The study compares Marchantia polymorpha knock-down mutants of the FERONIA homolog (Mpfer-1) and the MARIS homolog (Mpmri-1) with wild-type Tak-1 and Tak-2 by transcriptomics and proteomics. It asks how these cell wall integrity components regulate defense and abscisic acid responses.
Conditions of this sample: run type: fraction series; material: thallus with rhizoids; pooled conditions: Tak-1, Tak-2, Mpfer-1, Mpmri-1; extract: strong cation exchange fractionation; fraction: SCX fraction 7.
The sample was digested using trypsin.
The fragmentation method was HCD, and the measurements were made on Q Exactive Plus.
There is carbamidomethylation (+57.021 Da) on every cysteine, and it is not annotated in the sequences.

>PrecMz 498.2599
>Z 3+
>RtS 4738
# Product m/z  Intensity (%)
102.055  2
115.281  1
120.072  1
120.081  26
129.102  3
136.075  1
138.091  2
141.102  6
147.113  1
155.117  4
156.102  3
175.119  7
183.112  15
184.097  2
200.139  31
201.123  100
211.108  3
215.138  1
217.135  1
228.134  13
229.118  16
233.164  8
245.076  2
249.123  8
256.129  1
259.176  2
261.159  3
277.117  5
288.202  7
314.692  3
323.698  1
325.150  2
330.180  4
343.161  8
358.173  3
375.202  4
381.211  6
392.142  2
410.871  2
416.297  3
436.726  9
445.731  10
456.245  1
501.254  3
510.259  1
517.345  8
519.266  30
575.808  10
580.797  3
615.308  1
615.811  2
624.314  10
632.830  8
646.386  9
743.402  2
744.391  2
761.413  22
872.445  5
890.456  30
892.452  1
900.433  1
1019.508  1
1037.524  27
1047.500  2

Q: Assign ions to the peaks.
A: 175.119 (y1 +R); 288.202 (y2 +L); 416.297 (y3 +K); 517.345 (y4 +T); 259.176 (y4(2+)); 646.386 (y5 +E); 323.698 (y5(2+)); 761.413 (y6 +D); 381.211 (y6(2+)); 890.456 (y7 +E); 445.731 (y7(2+)); 1037.524 (y8 +F); 519.266 (y8(2+)); 575.808 (y9(2+) +L); 632.830 (y10(2+) +N); 229.118 (b2 +DL); 343.161 (b3 +N); 456.245 (b4 +L); 200.139 (y3-NH3(2+)); 314.692 (y5-H2O(2+)); 743.402 (y6-H2O); 744.391 (y6-NH3); 872.445 (y7-H2O); 436.726 (y7-H2O(2+)); 1019.508 (y8-H2O); 510.259 (y8-H2O(2+)); 624.314 (y10-NH3(2+)); 211.108 (b2-H2O); 325.150 (b3-H2O); 201.123 (a2); 228.134 (int. LN); 233.164 (int. LF-CO); 245.076 (int. ED); 249.123 (int. FE-CO); 261.159 (int. LF); 277.117 (int. FE); 375.202 (int. NLF); 392.142 (int. FED); 102.055 (Imm-E); 120.081 (Imm-F)

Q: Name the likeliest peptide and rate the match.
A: DLNLFEDETKLR
Match probability: 0.99

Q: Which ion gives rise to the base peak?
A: The signal at m/z 201.123 corresponds to a2, namely the first 2 residues (DL), charge 1+, minus CO.

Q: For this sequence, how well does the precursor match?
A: Calculated m/z 498.2596 implies an error of +0.6 ppm.

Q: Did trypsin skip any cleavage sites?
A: 1 left uncut: after K10.

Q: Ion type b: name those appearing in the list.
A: b2, b3 and b4.